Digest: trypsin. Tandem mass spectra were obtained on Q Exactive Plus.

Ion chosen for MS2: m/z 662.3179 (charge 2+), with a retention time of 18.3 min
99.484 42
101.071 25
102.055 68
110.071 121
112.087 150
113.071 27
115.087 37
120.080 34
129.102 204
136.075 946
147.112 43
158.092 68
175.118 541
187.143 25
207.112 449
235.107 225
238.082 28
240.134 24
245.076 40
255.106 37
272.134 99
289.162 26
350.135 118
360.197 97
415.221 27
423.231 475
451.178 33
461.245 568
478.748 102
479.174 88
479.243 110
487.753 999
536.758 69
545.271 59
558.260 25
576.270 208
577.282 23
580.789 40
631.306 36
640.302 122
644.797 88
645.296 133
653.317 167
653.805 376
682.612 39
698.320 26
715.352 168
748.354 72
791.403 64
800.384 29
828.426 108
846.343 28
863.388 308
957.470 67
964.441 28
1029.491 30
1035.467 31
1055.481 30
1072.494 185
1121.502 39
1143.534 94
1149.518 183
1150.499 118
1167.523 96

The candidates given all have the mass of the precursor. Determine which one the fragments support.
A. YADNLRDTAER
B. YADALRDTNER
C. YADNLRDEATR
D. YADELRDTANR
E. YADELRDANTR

D, i.e. YADELRDTANR.

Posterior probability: 99%
Annotated peaks:
102.06 immonium E
112.09 immonium R-NH3
136.08 immonium Y
158.09 y1-NH3
175.12 y1
207.11 a2
235.11 b2
245.08 internal-DE
272.13 y2-NH3
289.16 y2
350.14 b3
360.20 y3
423.23 y7++
451.18 a4
461.25 y4
478.75 y8-H2O++
479.17 b4
479.24 y8-NH3++
487.75 y8++
536.76 y9-NH3++
545.27 y9++
558.26 y5-H2O
576.27 y5
580.79 y10++
653.32 prec-H2O++
653.81 prec-NH3++
715.35 y6-NH3
748.35 b6
828.43 y7-NH3
863.39 b7
957.47 y8-NH3
964.44 b8
1035.47 b9
1072.49 y9-NH3
1143.53 y10-NH3
1149.52 b10